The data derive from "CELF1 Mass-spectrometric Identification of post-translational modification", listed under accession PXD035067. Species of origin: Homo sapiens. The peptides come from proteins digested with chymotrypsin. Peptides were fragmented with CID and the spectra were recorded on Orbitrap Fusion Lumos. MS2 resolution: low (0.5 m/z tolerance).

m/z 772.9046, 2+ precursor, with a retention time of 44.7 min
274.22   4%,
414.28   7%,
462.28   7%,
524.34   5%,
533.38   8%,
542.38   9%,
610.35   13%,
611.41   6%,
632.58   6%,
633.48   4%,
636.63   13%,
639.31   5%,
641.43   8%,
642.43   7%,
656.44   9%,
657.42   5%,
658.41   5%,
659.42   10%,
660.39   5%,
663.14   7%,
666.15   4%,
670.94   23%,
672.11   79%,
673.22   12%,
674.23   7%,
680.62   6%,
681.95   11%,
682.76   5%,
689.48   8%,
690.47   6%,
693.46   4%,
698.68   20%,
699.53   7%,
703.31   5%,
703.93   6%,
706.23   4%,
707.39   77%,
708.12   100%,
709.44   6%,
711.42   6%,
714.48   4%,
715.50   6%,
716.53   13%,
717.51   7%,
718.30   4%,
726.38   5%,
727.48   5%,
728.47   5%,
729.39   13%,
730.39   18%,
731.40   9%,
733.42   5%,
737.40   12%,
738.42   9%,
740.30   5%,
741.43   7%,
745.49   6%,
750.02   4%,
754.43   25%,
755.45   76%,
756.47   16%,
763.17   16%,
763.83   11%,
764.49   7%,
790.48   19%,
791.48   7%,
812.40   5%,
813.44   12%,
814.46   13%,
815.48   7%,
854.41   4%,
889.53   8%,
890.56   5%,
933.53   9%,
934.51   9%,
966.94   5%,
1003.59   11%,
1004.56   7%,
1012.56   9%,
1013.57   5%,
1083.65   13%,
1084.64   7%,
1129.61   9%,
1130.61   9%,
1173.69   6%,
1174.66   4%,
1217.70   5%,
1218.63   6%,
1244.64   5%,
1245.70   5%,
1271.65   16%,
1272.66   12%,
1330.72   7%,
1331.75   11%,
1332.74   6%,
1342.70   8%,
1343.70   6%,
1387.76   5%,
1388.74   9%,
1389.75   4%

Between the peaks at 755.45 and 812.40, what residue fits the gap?
Subtraction gives 56.95, which matches the residue mass of glycine (G) (57.02).

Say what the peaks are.
- y3+ +AAL, 274.22
- y5+ +GM, 462.28
- y6+ +A, 533.38
- y8+ +SL, 733.42
- y9+ +G, 790.48
- y10+ +V, 889.53
- y11+ +N, 1003.59
- y13+ +GL, 1173.69
- y14+ +A, 1244.64
- b7+, 542.38
- b8+ +N, 656.44
- b9+ +V, 755.45
- b10+ +G, 812.40
- b12+ +SL, 1012.56
- b13+ +A, 1083.65
- b15+ +GM, 1271.65
- b16+ +A, 1342.70
- y8-H2O+, 715.50
- b7-H2O+, 524.34
- b8-NH3+, 639.31
- b9-H2O+, 737.40
- precursor-H2O++, 763.83
- b8+ isotope, 657.42
- b9+ isotope, 756.47
- y9+ isotope, 791.48
- y10+ isotope, 890.56
- y11+ isotope, 1004.56
- b12+ isotope, 1013.57
- b13+ isotope, 1084.64
- y13+ isotope, 1174.66
- y14+ isotope, 1245.70
- b15+ isotope, 1272.66
- b16+ isotope, 1343.70

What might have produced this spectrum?
AGATAGLNVGSLAGMAAL (almost certain, 99%)